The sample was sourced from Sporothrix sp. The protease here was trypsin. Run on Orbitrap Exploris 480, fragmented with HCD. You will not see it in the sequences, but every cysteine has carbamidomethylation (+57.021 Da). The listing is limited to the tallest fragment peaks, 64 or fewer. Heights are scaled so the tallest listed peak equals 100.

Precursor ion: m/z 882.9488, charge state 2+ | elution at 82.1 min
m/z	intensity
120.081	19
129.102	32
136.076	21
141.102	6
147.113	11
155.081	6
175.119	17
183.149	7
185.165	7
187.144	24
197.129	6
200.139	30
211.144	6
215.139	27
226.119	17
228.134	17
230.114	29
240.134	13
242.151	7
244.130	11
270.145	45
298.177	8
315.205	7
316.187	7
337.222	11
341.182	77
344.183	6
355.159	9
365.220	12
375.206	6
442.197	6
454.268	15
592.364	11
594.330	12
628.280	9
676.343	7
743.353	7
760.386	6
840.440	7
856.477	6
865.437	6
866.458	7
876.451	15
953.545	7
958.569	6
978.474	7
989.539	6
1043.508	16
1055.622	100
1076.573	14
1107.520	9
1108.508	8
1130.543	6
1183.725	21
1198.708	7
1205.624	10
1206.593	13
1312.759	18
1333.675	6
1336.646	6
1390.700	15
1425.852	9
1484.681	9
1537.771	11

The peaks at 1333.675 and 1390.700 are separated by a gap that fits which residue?
The spacing of 57.025 matches glycine (G), whose residue mass is 57.021.

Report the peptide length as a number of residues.
Its length is 18 residues.

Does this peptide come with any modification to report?
Negative.

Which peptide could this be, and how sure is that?
  NIFGGAESLSLNASAGTR - 99%

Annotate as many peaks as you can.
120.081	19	Imm-F
129.102	32	?
136.076	21	?
141.102	6	?
147.113	11	?
155.081	6	?
175.119	17	y1
183.149	7	?
185.165	7	?
187.144	24	?
197.129	6	?
200.139	30	a2
211.144	6	?
215.139	27	?
226.119	17	?
228.134	17	b2
230.114	29	?
240.134	13	?
242.151	7	?
244.130	11	?
270.145	45	?
298.177	8	?
315.205	7	?
316.187	7	?
337.222	11	?
341.182	77	?
344.183	6	?
355.159	9	?
365.220	12	?
375.206	6	b3
442.197	6	?
454.268	15	?
592.364	11	?
594.330	12	?
628.280	9	?
676.343	7	y7
743.353	7	?
760.386	6	y16-H2O++
840.440	7	?
856.477	6	?
865.437	6	?
866.458	7	?
876.451	15	y9
953.545	7	?
958.569	6	?
978.474	7	?
989.539	6	y10
1043.508	16	?
1055.622	100	?
1076.573	14	y11
1107.520	9	?
1108.508	8	?
1130.543	6	?
1183.725	21	?
1198.708	7	?
1205.624	10	y12
1206.593	13	?
1312.759	18	?
1333.675	6	y14
1336.646	6	?
1390.700	15	y15
1425.852	9	?
1484.681	9	?
1537.771	11	y16

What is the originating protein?
Bacterial surface antigen (D15) domain-containing protein (SEUCBS140593_007359, A0ABP0CDT8, Sporothrix eucalyptigena), residues 164 to 181.

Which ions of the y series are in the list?
y1, y7, y9, y10, y11, y12, y14, y15 and y16.

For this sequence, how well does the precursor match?
The calculated m/z equals 882.9474; accordingly, the error equals +1.6 ppm.